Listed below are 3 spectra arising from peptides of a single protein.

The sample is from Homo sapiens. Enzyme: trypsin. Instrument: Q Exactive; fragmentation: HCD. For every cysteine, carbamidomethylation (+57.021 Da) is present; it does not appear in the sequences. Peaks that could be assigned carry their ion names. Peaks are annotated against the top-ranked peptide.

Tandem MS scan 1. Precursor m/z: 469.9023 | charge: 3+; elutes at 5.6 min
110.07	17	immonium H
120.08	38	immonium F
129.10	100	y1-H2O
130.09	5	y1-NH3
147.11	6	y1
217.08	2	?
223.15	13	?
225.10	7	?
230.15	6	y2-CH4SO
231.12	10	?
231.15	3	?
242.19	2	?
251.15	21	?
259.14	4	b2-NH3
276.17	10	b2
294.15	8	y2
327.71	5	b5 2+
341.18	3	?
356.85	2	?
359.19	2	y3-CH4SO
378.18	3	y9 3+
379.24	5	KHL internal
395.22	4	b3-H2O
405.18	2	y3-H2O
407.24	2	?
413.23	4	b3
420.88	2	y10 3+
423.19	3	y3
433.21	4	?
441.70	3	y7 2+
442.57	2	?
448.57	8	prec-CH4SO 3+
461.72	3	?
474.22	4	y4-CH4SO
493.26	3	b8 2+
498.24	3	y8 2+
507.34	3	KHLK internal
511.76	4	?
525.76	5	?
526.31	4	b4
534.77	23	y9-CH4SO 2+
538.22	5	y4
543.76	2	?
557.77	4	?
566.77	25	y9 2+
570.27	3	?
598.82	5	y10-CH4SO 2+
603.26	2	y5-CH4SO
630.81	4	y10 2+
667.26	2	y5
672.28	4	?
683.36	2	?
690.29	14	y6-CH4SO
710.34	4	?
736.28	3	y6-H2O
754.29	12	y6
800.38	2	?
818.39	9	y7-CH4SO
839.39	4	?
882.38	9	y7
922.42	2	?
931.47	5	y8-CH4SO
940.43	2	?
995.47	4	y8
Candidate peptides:
* FKHLKSEDEM(ox)K | 0.99

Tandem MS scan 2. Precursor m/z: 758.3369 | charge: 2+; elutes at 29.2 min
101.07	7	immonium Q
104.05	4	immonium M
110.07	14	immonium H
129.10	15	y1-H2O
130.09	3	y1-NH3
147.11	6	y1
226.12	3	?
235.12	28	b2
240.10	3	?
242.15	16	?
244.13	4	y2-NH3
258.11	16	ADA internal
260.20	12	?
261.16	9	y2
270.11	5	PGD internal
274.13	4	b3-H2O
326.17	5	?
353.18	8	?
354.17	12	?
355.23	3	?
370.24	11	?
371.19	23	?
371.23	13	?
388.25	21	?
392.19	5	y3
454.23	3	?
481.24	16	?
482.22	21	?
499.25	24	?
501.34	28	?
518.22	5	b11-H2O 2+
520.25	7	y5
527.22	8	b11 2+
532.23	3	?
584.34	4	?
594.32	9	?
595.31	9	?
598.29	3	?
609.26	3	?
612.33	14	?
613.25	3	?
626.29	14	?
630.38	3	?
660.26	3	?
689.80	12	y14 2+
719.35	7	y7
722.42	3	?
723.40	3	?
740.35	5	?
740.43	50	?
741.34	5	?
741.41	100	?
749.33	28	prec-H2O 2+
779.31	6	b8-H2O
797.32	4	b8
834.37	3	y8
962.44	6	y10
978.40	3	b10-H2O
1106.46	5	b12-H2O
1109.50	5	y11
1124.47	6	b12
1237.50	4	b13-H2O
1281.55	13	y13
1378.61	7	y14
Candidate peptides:
* HPGDFGADAQGAMNK | 0.99

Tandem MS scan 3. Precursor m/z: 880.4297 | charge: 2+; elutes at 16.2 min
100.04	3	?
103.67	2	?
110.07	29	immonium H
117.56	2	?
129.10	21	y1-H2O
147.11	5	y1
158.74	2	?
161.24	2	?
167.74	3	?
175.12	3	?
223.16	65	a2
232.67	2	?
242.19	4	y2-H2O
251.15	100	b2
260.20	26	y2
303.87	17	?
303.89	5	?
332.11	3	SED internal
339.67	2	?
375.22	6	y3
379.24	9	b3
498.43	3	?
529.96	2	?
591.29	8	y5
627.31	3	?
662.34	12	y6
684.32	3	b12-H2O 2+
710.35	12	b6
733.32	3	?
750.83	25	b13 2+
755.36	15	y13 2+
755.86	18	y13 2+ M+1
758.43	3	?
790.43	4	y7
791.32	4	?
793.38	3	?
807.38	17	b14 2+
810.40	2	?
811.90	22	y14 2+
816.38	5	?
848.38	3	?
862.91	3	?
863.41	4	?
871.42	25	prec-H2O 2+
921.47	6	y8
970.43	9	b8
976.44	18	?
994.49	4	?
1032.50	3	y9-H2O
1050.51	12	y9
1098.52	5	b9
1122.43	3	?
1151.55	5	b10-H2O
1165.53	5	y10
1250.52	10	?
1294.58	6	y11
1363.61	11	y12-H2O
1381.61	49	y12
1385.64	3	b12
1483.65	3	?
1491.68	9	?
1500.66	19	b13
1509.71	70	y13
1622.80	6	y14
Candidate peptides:
* HLKSEDEMKASEDLK | 0.99

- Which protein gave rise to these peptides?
  Myoglobin (MB, P02144).

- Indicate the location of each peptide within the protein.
  FKHLKSEDEMK (47-57), HLKSEDEMKASEDLK (49-63), HPGDFGADAQGAMNK (120-134).

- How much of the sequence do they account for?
  The peptides include 32 of the 154 residues of the protein (21%).